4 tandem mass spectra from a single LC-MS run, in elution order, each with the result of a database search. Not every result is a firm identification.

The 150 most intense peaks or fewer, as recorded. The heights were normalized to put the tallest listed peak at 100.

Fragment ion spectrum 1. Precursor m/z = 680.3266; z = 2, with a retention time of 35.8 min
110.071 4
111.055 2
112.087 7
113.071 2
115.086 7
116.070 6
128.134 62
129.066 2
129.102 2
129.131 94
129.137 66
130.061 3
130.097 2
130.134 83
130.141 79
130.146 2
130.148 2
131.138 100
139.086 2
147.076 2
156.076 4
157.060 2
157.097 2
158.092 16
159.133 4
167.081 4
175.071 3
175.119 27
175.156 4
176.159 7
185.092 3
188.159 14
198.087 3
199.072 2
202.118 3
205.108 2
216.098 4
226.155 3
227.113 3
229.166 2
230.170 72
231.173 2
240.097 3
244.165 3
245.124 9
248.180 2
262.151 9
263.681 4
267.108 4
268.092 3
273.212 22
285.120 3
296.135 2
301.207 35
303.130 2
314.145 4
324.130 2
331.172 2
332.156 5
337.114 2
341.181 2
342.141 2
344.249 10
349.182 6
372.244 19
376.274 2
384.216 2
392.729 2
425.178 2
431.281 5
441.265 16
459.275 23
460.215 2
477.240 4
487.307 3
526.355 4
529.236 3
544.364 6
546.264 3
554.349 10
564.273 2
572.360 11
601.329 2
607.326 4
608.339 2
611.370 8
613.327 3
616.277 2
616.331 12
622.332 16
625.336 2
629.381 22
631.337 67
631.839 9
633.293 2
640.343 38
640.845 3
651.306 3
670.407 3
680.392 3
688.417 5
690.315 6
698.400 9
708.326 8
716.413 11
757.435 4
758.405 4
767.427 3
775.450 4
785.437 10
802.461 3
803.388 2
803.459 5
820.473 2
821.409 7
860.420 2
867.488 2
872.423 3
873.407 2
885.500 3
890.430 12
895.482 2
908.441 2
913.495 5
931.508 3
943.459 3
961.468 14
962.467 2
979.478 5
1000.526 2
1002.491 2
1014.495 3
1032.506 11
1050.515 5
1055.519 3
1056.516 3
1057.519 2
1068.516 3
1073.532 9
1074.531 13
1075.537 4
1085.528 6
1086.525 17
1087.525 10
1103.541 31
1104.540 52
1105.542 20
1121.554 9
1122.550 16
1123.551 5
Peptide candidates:
1) [+229.1629]-AASLGSS[+79.9663]QSSR (leaning)
2) [+229.1629]-AAS[+79.9663]LGSSQSSR (doubtful)
The doubt is over which residue is modified.
Protein match: Isoform 5 of Calpastatin (CAST, P20810-5)
Fragment ions, assuming the first: 131.138 (tag reporter), 129.131 (tag reporter), 130.134 (tag reporter), 130.141 (tag reporter), 230.170 (cleaved tag), 631.337 (p-H3PO4++), 129.137 (tag reporter), 128.134 (tag reporter), 301.207 (b1), 175.119 (y1), 459.275 (b3), 273.212 (a1), 629.381 (b5), 372.244 (b2), 441.265 (b3-H2O), 158.092 (y1-NH3), 961.468 (y10-H3PO4), 890.430 (y9-H3PO4), 572.360 (b4), 716.413 (b6), 554.349 (b4-H2O), 785.437 (b7-H3PO4), 344.249 (a2), 631.839 (p-H3PO4++ isotope), 245.124 (y2-NH3), 262.151 (y2), 698.400 (b6-H2O), 611.370 (b5-H2O), 112.087 (immonium R-NH3), 544.364 (a4), 690.315 (y7-H3PO4), 349.182 (y3), 332.156 (y3-NH3), 431.281 (a3), 688.417 (a6), 913.495 (b8-H3PO4), 477.240 (y4), 216.098 (int(QS)), 198.087 (int(QS-H2O)), 175.071 (int(SS)), 546.264 (y5-H3PO4), 285.120 (int(QSS-H2O)), 1000.526 (b9-H3PO4), 231.173 (cleaved tag isotope), 460.215 (y4-NH3), 130.146 (tag reporter), 331.172 (y3-H2O), 962.467 (y10-H3PO4 isotope), 633.293 (y6-H3PO4), 147.076 (int(SS-CO)), 130.148 (tag reporter), 157.060 (int(SS-H2O)), 303.130 (int(QSS))

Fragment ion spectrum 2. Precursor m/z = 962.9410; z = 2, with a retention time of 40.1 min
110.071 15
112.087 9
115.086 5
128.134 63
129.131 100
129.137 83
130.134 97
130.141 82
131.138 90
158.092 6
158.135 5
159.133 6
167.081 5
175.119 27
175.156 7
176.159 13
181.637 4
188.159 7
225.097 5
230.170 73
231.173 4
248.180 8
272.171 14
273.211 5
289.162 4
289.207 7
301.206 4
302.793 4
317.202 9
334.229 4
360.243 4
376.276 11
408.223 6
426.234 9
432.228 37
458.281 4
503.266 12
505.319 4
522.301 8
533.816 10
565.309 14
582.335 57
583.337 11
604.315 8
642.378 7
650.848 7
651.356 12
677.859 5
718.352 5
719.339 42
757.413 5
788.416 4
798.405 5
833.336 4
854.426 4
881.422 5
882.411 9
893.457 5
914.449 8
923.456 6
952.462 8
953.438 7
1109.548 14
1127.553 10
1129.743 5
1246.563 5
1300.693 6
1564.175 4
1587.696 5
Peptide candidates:
1) [+229.1629]-SDATNYASHS[+79.9663]PPVNR (confident)
Share of listed intensity explained: 74%
Bonds covered: 10 of 14
Protein match: AMSH-like protease (STAMBPL1, Q96FJ0)
Residues whose order the peaks leave open: S8-S10, P11-V13
Fragment ions: 129.131 (tag reporter), 130.134 (tag reporter), 131.138 (tag reporter), 129.137 (tag reporter), 130.141 (tag reporter), 230.170 (cleaved tag), 128.134 (tag reporter), 582.335 (y5), 432.228 (b2), 175.119 (y1), 110.071 (immonium H), 565.309 (y5-NH3), 1109.548 (y10-H3PO4), 503.266 (b3), 651.356 (y6-H3PO4), 583.337 (y5 isotope), 112.087 (immonium R-NH3), 317.202 (b1), 604.315 (b4), 952.462 (b7), 289.207 (a1), 408.223 (int(PPVN)), 158.092 (y1-NH3), 881.422 (b6), 718.352 (b5), 788.416 (y7-H3PO4), 289.162 (y2), 231.173 (cleaved tag isotope)

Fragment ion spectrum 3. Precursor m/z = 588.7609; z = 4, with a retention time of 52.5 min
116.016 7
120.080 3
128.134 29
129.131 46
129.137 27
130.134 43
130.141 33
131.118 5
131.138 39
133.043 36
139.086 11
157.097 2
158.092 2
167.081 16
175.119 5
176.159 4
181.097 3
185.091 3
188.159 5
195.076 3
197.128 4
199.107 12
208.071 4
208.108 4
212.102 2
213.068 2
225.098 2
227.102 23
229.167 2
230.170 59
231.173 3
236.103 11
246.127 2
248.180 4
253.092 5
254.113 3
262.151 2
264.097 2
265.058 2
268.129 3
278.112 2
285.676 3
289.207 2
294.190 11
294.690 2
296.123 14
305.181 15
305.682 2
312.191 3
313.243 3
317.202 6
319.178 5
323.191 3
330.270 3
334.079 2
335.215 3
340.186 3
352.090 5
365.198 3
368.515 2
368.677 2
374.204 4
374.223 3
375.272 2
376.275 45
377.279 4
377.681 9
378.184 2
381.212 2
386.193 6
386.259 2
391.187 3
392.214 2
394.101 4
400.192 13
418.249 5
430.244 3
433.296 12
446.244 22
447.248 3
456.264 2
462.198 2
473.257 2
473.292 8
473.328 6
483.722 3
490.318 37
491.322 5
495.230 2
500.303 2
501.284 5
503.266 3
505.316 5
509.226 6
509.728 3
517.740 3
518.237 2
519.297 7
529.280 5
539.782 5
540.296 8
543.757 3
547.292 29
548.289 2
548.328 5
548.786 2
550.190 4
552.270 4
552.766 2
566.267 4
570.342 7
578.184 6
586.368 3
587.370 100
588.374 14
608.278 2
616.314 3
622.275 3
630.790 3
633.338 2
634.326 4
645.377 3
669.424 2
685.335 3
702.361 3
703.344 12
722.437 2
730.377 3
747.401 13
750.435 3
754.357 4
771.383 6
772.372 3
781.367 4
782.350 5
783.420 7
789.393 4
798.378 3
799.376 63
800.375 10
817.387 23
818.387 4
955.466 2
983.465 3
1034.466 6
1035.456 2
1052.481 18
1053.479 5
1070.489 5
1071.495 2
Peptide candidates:
1) [+229.1629]-SETSS[+79.9663]NPSS[+79.9663]PEIC[+57.0215]PNK[+229.1629] (tentative)
2) [+229.1629]-SETSS[+79.9663]NPS[+79.9663]SPEIC[+57.0215]PNK[+229.1629] (doubtful)
3) [+229.1629]-SETSSNPS[+79.9663]S[+79.9663]PEIC[+57.0215]PNK[+229.1629] (doubtful)
The doubt is over which residue is modified.
Protein match: Rap1 GTPase-activating protein 2 (RAP1GAP2, Q684P5)
Fragment ions, assuming the first: 230.170 (cleaved tag), 129.131 (tag reporter), 376.275 (y1), 130.134 (tag reporter), 131.138 (tag reporter), 490.318 (y2), 133.043 (immonium C(cam)), 130.141 (tag reporter), 547.292 (b3), 128.134 (tag reporter), 129.137 (tag reporter), 817.387 (b6-H3PO4), 446.244 (b2), 747.401 (y4), 703.344 (b5-H3PO4), 294.190 (y3++), 473.292 (y2-NH3), 519.297 (a3), 570.342 (y3-NH3), 578.184 (int(PSS[+79.9663]PE)), 317.202 (b1), 352.090 (int(PSS[+79.9663])), 418.249 (a2), 529.280 (b3-H2O), 491.322 (y2 isotope), 818.387 (b6-H3PO4 isotope), 374.204 (y4++), 377.279 (y1 isotope), 394.101 (int(S[+79.9663]PE)), 634.326 (b4), 340.186 (int(PEI)), 616.314 (b4-H2O), 730.377 (y4-NH3), 285.676 (y3-NH3++), 447.248 (b2 isotope), 231.173 (cleaved tag isotope), 289.207 (a1), 334.079 (int(PSS[+79.9663]-H2O)), 294.690 (y3++ isotope)

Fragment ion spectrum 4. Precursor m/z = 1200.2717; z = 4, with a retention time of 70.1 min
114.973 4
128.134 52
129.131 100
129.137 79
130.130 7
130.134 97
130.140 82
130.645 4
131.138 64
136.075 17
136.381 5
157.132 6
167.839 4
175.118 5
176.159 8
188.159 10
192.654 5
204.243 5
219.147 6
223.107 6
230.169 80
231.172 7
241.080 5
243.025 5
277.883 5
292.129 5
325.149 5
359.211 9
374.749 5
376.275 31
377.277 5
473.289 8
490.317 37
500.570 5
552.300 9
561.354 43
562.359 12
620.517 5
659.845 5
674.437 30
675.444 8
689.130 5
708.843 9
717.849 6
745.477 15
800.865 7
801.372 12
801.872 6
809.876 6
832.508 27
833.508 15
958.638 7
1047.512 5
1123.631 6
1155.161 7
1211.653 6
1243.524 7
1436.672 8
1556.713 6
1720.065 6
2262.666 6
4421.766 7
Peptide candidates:
1) [+229.1629]-EEEEK[+229.1629]ES[+79.9663]DSDSEGPIQYRDEEDEDES[+79.9663]YQSALANK[+229.1629] (doubtful)
2) [+229.1629]-EEEEK[+229.1629]ESDS[+79.9663]DSEGPIQYRDEEDEDES[+79.9663]YQSALANK[+229.1629] (doubtful)
3) [+229.1629]-EEEEK[+229.1629]ES[+79.9663]DSDS[+79.9663]EGPIQYRDEEDEDESYQSALANK[+229.1629] (doubtful)
4) [+229.1629]-EEEEK[+229.1629]ESDS[+79.9663]DS[+79.9663]EGPIQYRDEEDEDESYQSALANK[+229.1629] (doubtful)
The doubt is over which residue is modified.
Fragment ions, assuming the first: 129.131 (tag reporter), 130.134 (tag reporter), 130.140 (tag reporter), 230.169 (cleaved tag), 129.137 (tag reporter), 131.138 (tag reporter), 128.134 (tag reporter), 561.354 (y3), 490.317 (y2), 376.275 (y1), 674.437 (y4), 832.508 (y6), 136.075 (immonium Y), 833.508 (y6 isotope), 745.477 (y5), 562.359 (y3 isotope), 359.211 (b1), 552.300 (b5++), 708.843 (b8-H3PO4++), 675.444 (y4 isotope), 473.289 (y2-NH3), 231.172 (cleaved tag isotope), 130.130 (tag reporter), 809.876 (b10-H3PO4++), 1123.631 (y8), 292.129 (int(QY)), 377.277 (y1 isotope)

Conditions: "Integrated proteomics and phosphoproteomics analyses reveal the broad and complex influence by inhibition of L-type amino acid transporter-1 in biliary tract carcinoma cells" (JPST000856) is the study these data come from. Organism(s): Homo sapiens. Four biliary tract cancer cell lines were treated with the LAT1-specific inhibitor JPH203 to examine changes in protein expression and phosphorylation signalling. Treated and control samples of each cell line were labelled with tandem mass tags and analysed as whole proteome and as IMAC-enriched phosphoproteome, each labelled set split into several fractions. The sample: strain: KKU-100; material: biliary tract cancer cells; extract: IMAC phosphopeptide enrichment. Enzyme: trypsin. Instrument = Q Exactive.